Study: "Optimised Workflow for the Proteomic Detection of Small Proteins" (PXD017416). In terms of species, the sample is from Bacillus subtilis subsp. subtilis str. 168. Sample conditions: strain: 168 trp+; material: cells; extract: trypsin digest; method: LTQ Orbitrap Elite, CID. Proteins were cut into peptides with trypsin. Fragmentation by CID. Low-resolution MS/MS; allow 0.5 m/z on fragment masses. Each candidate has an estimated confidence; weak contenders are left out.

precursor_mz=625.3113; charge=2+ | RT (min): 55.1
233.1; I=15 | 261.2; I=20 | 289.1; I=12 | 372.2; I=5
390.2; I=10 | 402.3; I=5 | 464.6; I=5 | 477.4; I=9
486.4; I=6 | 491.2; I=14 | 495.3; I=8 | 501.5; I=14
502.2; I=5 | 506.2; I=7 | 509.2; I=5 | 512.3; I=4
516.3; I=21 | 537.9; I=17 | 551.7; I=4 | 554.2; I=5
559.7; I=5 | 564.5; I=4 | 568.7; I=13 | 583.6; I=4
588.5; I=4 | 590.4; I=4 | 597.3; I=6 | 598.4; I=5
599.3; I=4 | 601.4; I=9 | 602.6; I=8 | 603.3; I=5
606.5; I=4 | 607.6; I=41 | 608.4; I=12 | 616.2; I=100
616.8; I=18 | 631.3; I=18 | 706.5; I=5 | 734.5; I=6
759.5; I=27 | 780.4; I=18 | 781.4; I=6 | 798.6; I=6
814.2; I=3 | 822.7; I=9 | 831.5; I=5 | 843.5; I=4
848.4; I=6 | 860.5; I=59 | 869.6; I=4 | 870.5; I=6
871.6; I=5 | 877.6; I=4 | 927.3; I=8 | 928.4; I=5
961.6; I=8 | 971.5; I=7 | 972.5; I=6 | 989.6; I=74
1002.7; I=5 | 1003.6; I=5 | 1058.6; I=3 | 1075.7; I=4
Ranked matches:
1. LFETQDNLNR (confidence 99%)
Modified residues: none
Share of listed intensity explained: 59%
Backbone bonds with an ion: 9 of 9
From protein: Chromosome partition protein Smc (smc, P51834)
Residues: 181-190
Protein's organism: Bacillus subtilis
Explained peaks: 233.1 (a2) | 261.2 (b2) | 289.1 (y2) | 372.2 (b3-H2O) | 390.2 (b3) | 402.3 (y3) | 491.2 (b4) | 516.3 (y4) | 568.7 (y9(2+)) | 601.4 (b5-H2O) | 616.2 (parent-H2O(2+)) | 631.3 (y5) | 734.5 (b6) | 759.5 (y6) | 831.5 (b7-NH3) | 843.5 (y7-NH3) | 848.4 (b7) | 860.5 (y7) | 961.6 (b8) | 971.5 (y8-H2O) | 989.6 (y8) | 1058.6 (b9-NH3) | 1075.7 (b9)